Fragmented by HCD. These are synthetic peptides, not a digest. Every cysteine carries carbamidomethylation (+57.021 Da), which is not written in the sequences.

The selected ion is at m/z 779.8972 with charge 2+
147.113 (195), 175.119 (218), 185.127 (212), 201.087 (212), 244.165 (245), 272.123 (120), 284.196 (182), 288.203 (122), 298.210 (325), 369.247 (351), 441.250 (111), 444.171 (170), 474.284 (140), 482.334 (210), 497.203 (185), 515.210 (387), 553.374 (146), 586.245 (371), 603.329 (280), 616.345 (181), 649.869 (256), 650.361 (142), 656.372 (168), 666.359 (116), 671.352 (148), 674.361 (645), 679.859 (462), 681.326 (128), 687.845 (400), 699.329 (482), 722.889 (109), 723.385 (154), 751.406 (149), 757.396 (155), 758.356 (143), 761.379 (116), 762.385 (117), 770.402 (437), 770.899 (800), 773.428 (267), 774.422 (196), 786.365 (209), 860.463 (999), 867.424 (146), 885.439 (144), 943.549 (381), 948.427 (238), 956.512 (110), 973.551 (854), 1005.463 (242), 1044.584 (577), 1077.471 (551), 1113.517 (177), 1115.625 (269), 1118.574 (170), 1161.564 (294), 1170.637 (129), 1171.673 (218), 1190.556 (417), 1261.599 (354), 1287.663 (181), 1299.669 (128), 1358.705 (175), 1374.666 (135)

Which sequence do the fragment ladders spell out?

Precursor at m/z 779.8972 and 2+, hence neutral mass 1557.780 Da.

y ions, from the C-terminus, starting at water plus a proton (19.018):
y1 175.119: +156.101 = R
y2 288.203: +113.084 = L/I
y3 474.284: +186.081 = W
y4 603.329: +129.045 = E
y5 674.361: +71.032 = A
y6 773.428: +99.067 = V
y7 860.463: +87.035 = S
y8 973.551: +113.088 = L/I
y9 1044.584: +71.033 = A
y10 1115.625: +71.041 = A
y12 1287.663: +172.038 = a gap that could be D + G
y13 1358.705: +71.042 = A
Gap from the last y ion to MH+: 200.08 = a gap that could be A + E

b-ion ladder, read starting at the N-terminus, from a single proton (1.007):
b2 201.087: +200.080 = a gap that could be A + E
b3 272.123: +71.036 = A
b5 444.171: +172.048 = a gap that could be D + G
b6 515.210: +71.039 = A
b7 586.245: +71.035 = A
b8 699.329: +113.084 = L/I
b9 786.365: +87.036 = S
b10 885.439: +99.074 = V

Combined: (200.080 Da)A(172.048 Da)AALSVAEWLR. These steps give only the mass of each gap. L stands for leucine or isoleucine, which have the same mass.

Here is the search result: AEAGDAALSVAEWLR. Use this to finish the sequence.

200.080 Da is AE, whose residues add up to 200.080.
172.048 Da is GD, whose residues add up to 172.048.
Its calculated mass is 1557.779 Da, and the precursor gives 1557.780.

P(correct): 99%
Ion assignments: 175.12 -> y1 | 185.13 -> int(AL) | 201.09 -> b2 | 272.12 -> b3 | 288.20 -> y2 | 444.17 -> b5 | 474.28 -> y3 | 497.20 -> b6-H2O | 515.21 -> b6 | 586.25 -> b7 | 603.33 -> y4 | 671.35 -> y13-NH3 2+ | 674.36 -> y5 | 679.86 -> y13 2+ | 681.33 -> b8-H2O | 699.33 -> b8 | 770.90 -> precursor-H2O 2+ | 773.43 -> y6 | 786.37 -> b9 | 860.46 -> y7 | 867.42 -> b10-H2O | 885.44 -> b10 | 956.51 -> y8-NH3 | 973.55 -> y8 | 1044.58 -> y9 | 1115.63 -> y10 | 1287.66 -> y12 | 1358.71 -> y13